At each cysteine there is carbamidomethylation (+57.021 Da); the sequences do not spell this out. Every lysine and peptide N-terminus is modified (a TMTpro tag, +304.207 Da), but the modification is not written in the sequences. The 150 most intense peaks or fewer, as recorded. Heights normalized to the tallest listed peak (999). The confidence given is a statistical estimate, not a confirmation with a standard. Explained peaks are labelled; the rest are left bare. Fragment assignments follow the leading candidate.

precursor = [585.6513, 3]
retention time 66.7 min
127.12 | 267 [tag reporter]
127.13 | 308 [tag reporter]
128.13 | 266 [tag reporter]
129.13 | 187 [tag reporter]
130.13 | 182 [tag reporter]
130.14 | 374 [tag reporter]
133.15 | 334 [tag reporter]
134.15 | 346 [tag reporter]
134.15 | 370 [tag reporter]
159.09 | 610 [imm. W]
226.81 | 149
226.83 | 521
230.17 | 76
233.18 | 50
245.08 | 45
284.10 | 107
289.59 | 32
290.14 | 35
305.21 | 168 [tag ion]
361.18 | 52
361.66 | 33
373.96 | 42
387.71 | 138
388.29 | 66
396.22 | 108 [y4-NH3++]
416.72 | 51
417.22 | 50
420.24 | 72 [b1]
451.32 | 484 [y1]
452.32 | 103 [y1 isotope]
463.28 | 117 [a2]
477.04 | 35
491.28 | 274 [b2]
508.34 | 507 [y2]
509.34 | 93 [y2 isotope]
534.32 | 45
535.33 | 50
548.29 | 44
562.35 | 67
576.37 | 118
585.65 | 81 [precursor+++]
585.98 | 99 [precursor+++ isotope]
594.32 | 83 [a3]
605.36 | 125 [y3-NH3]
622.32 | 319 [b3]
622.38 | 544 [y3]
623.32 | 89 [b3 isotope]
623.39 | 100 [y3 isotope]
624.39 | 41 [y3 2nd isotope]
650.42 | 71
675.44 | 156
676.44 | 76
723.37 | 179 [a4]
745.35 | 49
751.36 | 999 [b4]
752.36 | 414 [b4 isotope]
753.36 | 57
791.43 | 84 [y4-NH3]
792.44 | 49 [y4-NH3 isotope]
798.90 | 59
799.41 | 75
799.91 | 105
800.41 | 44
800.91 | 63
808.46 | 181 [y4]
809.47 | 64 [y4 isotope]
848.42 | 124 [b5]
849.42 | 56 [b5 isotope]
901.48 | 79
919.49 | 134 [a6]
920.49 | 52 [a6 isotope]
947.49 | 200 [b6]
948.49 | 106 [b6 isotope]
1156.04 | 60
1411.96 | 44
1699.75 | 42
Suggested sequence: S(fo)AMEPVWNGK [fairly high, 90%]
PTMs: formylation on S1; Molecular formula: C66[13C]14H125N15[15N]4O22S; Mass error: +0.1 ppm; Share of listed intensity explained: 77%; Backbone bonds with an ion: 9 of 9; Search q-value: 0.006; Observed mass: 1753.932 Da; Order taken from the database: none

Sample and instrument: Enzymatic digestion was performed using trypsin. The mass spectrometer was Orbitrap Fusion Lumos.